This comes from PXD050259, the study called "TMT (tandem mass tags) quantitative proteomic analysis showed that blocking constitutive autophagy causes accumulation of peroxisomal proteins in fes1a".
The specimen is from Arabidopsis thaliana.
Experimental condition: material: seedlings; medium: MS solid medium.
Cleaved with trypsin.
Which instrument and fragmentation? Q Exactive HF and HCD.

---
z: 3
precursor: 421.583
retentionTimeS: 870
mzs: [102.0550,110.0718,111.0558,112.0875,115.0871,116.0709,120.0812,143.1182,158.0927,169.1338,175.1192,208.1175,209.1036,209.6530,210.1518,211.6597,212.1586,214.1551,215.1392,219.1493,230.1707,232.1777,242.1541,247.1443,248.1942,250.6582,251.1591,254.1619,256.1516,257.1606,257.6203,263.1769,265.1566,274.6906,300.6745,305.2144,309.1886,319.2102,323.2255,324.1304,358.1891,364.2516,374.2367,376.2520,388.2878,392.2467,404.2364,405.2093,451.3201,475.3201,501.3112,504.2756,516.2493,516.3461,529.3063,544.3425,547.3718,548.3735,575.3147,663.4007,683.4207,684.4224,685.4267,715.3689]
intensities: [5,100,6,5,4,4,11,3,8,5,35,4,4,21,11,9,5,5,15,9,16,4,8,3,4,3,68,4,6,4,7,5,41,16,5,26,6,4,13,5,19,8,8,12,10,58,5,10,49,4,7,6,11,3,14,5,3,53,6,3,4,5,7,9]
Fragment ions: 451.3201 is y1, 548.3735 is y2, 274.6906 is y2^2+, 663.4007 is y3, 715.3689 is b7, 305.2144 is intact tag
What it could be:
1. ISAVQTDPK(tmtpro)	0.95
Matched intensity: 19%
Backbone bonds with an ion: 3 of 8
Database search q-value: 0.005